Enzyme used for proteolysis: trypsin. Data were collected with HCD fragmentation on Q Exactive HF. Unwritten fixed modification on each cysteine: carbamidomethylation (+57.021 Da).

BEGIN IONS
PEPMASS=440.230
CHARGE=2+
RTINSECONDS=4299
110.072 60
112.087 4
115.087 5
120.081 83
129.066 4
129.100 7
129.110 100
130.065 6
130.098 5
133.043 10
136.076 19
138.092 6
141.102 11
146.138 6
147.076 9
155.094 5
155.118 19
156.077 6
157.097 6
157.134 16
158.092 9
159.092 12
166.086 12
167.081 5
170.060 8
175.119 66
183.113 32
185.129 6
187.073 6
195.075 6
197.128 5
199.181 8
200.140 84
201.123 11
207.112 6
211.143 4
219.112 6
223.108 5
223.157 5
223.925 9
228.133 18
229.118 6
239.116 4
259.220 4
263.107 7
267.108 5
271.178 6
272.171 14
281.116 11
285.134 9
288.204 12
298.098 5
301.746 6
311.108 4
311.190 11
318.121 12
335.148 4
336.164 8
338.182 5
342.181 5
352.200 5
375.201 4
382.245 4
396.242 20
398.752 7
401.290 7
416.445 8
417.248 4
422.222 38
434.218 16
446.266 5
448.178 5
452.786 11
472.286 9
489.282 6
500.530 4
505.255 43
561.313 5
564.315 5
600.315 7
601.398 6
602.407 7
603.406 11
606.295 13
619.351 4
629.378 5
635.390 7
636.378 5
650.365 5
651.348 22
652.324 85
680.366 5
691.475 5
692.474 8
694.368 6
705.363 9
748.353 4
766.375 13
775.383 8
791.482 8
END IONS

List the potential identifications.
NLFAVCR
P(correct): 95%

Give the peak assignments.
652.324 [y5], 200.140 [a2], 120.081 [imm. F], 175.119 [y1], 505.255 [y4], 228.133 [b2], 434.218 [y3], 318.121 [y2-NH3], 133.043 [imm. C(cam)], 158.092 [y1-NH3], 375.201 [b3], 112.087 [imm. R-NH3], 335.148 [y2]